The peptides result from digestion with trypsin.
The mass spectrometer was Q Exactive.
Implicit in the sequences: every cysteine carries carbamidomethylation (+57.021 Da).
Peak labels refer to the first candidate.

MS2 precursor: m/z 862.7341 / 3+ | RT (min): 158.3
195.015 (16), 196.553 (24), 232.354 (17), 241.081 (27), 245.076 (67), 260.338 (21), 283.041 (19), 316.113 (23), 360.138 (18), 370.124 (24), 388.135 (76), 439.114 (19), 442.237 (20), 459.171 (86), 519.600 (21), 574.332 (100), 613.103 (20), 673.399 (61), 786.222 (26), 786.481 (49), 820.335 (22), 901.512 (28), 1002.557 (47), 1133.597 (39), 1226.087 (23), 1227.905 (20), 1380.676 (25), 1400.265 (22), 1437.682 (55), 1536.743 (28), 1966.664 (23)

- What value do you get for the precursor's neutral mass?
  With 1.00728 as the proton mass, (m/z − 1.00728) × 3 = 2585.180 Da.

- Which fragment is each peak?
  574.332 [y5]; 673.399 [y6 +V]; 786.481 [y7 +L]; 901.512 [y8 +D]; 1002.557 [y9 +T]; 1133.597 [y10 +M]; 1437.682 [y13 +GSC]; 1536.743 [y14 +V]; 388.135 [b3 +(ac)-TDE]; 459.171 [b4 +A]; 820.335 [b7 +FDV]; 241.081 [b2-H2O]; 370.124 [b3-H2O]; 360.138 [a3]; 245.076 [internal DE]; 316.113 [internal DEA]

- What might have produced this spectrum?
  (ac)-TDEAFDVMVVGSCMTDLVSQALR, 99%

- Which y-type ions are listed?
  y5, y6, y7, y8, y9, y10, y13 and y14.